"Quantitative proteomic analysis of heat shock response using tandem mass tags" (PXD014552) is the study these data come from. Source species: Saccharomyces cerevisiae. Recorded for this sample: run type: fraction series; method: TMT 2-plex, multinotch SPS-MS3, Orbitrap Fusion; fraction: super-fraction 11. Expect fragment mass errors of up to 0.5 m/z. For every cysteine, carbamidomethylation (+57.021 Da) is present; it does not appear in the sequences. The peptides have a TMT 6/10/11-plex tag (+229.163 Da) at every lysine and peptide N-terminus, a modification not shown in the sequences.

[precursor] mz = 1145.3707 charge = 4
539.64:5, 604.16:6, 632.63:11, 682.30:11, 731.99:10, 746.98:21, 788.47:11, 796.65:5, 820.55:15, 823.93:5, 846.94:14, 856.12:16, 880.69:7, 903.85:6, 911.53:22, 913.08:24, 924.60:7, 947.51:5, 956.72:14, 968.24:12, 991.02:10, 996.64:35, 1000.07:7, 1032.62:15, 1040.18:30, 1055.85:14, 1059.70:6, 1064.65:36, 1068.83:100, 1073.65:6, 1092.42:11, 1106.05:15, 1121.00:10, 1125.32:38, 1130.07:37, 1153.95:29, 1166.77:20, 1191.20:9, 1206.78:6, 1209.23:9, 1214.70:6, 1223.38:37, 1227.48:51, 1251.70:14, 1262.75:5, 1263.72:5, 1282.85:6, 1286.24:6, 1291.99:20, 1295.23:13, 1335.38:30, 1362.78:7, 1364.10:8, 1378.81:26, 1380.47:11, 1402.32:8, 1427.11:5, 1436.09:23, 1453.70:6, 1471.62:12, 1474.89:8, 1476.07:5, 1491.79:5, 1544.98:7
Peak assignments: none
Candidate: not identified